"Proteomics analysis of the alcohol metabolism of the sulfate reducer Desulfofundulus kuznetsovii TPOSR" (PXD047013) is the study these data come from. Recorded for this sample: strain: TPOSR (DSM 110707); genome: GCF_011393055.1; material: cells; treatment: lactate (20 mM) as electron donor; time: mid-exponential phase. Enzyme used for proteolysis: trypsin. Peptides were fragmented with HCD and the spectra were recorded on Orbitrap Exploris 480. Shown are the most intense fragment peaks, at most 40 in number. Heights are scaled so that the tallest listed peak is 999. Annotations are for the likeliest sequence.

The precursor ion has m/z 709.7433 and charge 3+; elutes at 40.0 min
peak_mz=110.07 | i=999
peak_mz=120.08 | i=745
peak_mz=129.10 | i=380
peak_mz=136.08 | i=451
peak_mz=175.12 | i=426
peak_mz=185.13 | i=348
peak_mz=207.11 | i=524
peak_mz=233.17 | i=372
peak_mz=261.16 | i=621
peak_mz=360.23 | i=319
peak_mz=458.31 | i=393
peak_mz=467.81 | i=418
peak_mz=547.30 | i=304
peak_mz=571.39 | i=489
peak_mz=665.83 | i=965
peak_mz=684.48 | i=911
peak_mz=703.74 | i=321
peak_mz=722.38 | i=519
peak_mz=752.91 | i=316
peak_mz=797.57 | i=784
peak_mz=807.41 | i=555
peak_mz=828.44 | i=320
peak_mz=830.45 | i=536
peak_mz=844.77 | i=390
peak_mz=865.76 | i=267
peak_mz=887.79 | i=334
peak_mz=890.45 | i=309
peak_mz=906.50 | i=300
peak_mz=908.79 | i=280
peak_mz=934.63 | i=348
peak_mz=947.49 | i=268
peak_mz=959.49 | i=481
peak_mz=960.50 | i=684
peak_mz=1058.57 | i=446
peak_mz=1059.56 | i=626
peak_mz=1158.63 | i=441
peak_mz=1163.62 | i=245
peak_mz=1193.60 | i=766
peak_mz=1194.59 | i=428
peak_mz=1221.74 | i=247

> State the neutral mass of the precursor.
Using (m/z − 1.00728) × 3, the mass is 2126.208 Da.

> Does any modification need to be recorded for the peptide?
No modification to report.

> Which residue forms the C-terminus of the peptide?
Arginine, R.

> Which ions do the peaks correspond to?
y1 +R (175.12); y4 +GLI (458.31); y5 +L (571.39); y6 +L (684.48); y7 +L (797.57); y8 +H (934.63); y8^2+ (467.81); y11 +GTE (1221.74); b4 (547.30); b6 +PY (807.41); b7 +V (906.50); b10 +GTE (1193.60); b11^2+ +H (665.83); b12^2+ +L (722.38); precursor-H2O^3+ (703.74); imm H (110.07); imm Y (136.08)

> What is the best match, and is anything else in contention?
RLNYPYVGTEHLLLGLIR
Estimated probability: 99%

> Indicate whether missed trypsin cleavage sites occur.
1, C-terminal to R1.